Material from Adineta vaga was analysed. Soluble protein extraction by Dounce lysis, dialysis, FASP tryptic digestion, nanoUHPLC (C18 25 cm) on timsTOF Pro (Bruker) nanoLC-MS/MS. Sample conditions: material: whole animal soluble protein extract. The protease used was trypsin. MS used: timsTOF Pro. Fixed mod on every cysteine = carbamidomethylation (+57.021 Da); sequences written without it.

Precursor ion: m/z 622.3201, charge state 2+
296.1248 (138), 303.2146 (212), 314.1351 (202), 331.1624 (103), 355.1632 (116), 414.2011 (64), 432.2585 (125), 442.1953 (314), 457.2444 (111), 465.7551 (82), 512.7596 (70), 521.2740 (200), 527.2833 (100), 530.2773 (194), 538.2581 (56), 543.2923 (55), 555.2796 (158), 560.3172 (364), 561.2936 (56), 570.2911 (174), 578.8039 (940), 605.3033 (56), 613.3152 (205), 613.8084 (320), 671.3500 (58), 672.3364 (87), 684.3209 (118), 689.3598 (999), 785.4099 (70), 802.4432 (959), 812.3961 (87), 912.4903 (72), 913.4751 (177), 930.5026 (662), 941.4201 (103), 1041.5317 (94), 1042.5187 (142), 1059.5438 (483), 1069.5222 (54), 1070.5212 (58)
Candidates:
1) SPEQLEQEKR (99%)
Mods: none; Elemental formula: C51H86N16O20; Error: +4.2 ppm; Neutral mass: 1242.626 Da; Residues whose order the peaks leave open: none
Interpreted peaks:
296.1248 138 b3-H2O
303.2146 212 y2
314.1351 202 b3
331.1624 103 ?
355.1632 116 internal PEQ
414.2011 64 a4
432.2585 125 y3
442.1953 314 b4
457.2444 111 y7-NH3++
465.7551 82 y7++
512.7596 70 ?
521.2740 200 y8-H2O++
527.2833 100 a5
530.2773 194 y8++
538.2581 56 b5-NH3
543.2923 55 y4-NH3
555.2796 158 b5
560.3172 364 y4
561.2936 56 ?
570.2911 174 y9-NH3++
578.8039 940 y9++
605.3033 56 ?
613.3152 205 precursor-H2O++
613.8084 320 precursor-NH3++
671.3500 58 y5-H2O
672.3364 87 y5-NH3
684.3209 118 b6
689.3598 999 y5
785.4099 70 y6-NH3
802.4432 959 y6
812.3961 87 ?
912.4903 72 y7-H2O
913.4751 177 y7-NH3
930.5026 662 y7
941.4201 103 b8
1041.5317 94 y8-H2O
1042.5187 142 y8-NH3
1059.5438 483 y8
1069.5222 54 b9
1070.5212 58 b9 isotope